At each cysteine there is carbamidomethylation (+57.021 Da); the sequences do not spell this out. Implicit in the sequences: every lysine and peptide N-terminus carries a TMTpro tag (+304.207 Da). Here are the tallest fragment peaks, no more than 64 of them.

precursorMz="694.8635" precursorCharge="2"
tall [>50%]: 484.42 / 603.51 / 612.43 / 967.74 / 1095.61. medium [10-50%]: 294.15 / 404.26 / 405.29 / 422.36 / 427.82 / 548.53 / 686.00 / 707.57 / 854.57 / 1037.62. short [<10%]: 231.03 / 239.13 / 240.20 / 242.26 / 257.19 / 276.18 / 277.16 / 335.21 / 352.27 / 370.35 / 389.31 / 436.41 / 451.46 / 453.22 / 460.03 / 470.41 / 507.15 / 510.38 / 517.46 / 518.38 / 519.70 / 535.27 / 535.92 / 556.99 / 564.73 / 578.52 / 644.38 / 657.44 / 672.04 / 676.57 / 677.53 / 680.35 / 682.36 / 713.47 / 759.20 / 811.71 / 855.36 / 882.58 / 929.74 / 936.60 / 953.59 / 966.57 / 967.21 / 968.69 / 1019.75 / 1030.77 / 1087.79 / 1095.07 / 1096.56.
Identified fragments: b(6) (967.74), b(7) (1095.61), b(5) (854.57), p-H2O 2+ (686.00), b(4) (707.57), y(2) (294.15), y(3) (422.36), y(3)-NH3 (405.29), y(3)-H2O (404.26), y(2)-H2O (276.18), y(8)-NH3 (936.60), y(5) (682.36), b(6) 13C (968.69), b(3) (578.52), b(7) 13C (1096.56), y(6) (811.71), y(4) (535.27), y(4)-H2O (517.46), b(1) (436.41), y(8) (953.59)
Candidates, best first:
  MAAEFIQQF, confident, 99%
Mods: only the fixed ones
Theoretical neutral mass: 1387.7131 Da
Explained intensity: 47%
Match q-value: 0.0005
Source protein: Vesicle-fusing ATPase (Nsf, P46460)
Taxon: Mus musculus
Precursor neutral mass: 1387.712 Da
Cleavage: one end was not made by the enzyme

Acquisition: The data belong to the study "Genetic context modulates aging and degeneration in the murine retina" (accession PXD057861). The sample was obtained from Mus musculus. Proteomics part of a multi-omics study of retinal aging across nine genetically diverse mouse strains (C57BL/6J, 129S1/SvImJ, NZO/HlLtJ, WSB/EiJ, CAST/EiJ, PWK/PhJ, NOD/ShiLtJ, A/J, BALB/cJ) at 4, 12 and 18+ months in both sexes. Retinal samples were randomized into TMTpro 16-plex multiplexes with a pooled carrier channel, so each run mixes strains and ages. Proteins were subjected to digestion with trypsin. MS instrument: Orbitrap Eclipse | fragmentation: CID. The fragment scans are low resolution (about ±0.5 m/z).